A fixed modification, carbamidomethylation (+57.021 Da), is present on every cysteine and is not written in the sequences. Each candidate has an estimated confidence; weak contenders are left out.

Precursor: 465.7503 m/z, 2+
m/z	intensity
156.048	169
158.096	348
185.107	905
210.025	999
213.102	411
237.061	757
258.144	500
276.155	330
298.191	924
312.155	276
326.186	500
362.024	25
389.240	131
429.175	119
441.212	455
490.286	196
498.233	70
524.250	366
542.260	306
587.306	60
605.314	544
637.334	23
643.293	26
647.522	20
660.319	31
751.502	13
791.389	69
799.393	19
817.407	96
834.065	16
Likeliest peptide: (+26)-IWDTIEK
Certainty: 90%
Matched intensity: 51%
Residues the ladder does not order: E6-K7
Assigned peaks:
y2 276.155
y3 389.240
y4 490.286
y5 605.314
y6 791.389
b2 326.186
b3 441.212
b4 542.260
y2-H2O 258.144
y5-H2O 587.306
b4-H2O 524.250
b5-H2O 637.334
a2 298.191

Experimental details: Sample source (organism): Salmo salar. Sample conditions: material: blood plasma. Peptides were produced with trypsin as the protease. Spectra were acquired on Q Exactive.